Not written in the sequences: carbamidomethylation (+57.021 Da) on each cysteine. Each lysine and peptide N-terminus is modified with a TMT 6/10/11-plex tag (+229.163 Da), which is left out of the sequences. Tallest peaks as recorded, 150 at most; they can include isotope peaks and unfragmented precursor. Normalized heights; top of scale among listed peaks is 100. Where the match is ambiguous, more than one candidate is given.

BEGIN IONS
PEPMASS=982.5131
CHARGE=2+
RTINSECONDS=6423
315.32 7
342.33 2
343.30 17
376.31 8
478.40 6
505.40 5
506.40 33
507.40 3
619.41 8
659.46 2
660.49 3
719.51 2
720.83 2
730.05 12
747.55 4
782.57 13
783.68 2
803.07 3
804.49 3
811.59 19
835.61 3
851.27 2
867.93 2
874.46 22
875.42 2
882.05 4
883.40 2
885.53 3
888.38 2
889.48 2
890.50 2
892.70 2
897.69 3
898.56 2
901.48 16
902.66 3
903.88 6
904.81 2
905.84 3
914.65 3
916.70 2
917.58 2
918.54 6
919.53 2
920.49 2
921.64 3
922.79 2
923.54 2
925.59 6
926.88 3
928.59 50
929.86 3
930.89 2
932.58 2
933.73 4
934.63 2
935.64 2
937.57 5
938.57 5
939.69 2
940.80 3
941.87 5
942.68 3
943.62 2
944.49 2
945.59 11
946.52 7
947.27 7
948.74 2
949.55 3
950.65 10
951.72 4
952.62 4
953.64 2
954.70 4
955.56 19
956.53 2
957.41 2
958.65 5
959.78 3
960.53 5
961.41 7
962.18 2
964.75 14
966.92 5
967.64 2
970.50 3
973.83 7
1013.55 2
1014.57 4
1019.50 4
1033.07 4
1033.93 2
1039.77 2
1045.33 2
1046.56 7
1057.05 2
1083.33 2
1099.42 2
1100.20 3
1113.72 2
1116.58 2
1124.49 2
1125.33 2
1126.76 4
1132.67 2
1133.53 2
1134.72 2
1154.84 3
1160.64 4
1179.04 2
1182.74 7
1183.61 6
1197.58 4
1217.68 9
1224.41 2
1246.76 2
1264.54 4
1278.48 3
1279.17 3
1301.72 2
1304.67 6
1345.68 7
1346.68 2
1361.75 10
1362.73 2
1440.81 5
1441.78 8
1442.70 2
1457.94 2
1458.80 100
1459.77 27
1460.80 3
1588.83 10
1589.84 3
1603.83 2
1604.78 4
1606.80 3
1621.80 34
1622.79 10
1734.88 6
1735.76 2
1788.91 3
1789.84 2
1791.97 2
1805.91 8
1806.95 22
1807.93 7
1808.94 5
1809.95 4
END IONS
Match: IYPGSGNTYYNEK
Probability: 99%
Lower-ranked matches: none
Mods: only the fixed ones
Elemental formula: C84[13C]8H136N18[15N]2O27
Theoretical neutral mass: 1963.0093 Da
Backbone bonds with an ion: 12 of 12
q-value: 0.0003
Observed mass: 1963.012 Da
Explained peaks: 1458.80 (y11), 928.59 (y5-NH3), 1621.80 (y12), 506.40 (b2), 811.59 (y12^2), 343.30 (b1), 901.48 (b7-NH3), 782.57 (y4), 730.05 (y11^2), 945.59 (y5), 1588.83 (b12), 1361.75 (y10), 1622.79 (y12 13C), 1217.68 (y8), 376.31 (y1), 619.41 (y3), 946.52 (y5 13C), 1046.56 (y6), 1182.74 (b9), 315.32 (a1), 1345.68 (b10), 1183.61 (b9 13C), 918.54 (b7), 478.40 (a2), 1304.67 (y9), 505.40 (y2), 1440.81 (y11-H2O), 1160.64 (y7), 747.55 (b5), 1604.78 (y12-NH3), 1589.84 (b12 13C), 804.49 (b6), 902.66 (b7-NH3 13C), 507.40 (b2 13C), 660.49 (b4), 1362.73 (y10 13C), 1603.83 (y12-H2O), 919.53 (b7 13C), 783.68 (y4 13C), 1346.68 (b10 13C)

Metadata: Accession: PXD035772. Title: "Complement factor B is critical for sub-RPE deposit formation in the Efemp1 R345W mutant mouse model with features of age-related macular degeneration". Sample organism: Mus musculus. Enzyme used for proteolysis: trypsin. Note that the data were acquired on Orbitrap Fusion Lumos with CID fragmentation. Fragment masses are of low resolution, good to about 0.5 m/z.